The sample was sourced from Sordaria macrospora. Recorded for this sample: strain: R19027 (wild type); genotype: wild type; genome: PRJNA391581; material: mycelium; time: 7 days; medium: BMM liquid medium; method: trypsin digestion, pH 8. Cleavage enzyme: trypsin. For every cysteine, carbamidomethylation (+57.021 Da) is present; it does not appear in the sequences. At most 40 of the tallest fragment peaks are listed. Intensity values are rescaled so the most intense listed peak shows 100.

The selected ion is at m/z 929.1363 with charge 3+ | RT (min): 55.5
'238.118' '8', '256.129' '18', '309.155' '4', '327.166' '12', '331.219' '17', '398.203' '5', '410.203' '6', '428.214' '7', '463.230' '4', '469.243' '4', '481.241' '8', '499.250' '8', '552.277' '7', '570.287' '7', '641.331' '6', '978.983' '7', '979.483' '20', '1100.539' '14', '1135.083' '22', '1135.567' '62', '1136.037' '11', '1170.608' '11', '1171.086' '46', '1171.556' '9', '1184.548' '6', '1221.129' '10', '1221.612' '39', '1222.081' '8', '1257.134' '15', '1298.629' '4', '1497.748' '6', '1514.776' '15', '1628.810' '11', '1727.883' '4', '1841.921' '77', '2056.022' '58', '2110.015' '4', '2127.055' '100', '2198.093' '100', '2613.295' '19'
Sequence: ATTATAAAAVDNVNPGNLGPIQEYDRR (very strong, 99%)
Modifications: none | Calculated mass: 2784.3791 Da | Cleavages seen: 13 of 26 | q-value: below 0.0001 | Protein's organism: Sordaria macrospora
Explained peaks:
'238.118' '8' [?], '256.129' '18' [b3-18], '309.155' '4' [?], '327.166' '12' [b4-18], '331.219' '17' [y2], '398.203' '5' [?], '410.203' '6' [?], '428.214' '7' [b5-18], '463.230' '4' [?], '469.243' '4' [?], '481.241' '8' [y7-18^2], '499.250' '8' [b6-18], '552.277' '7' [?], '570.287' '7' [b7-18], '641.331' '6' [b8-18], '978.983' '7' [y17^2], '979.483' '20' [y7], '1100.539' '14' [?], '1135.083' '22' [y21^2], '1135.567' '62' [?], '1136.037' '11' [?], '1170.608' '11' [?], '1171.086' '46' [?], '1171.556' '9' [?], '1184.548' '6' [?], '1221.129' '10' [y23^2], '1221.612' '39' [?], '1222.081' '8' [?], '1257.134' '15' [?], '1298.629' '4' [y25-17^2], '1497.748' '6' [y13-17], '1514.776' '15' [y13], '1628.810' '11' [y14], '1727.883' '4' [y15], '1841.921' '77' [y16], '2056.022' '58' [y18], '2110.015' '4' [y19-17], '2127.055' '100' [y19], '2198.093' '100' [y20], '2613.295' '19' [y25]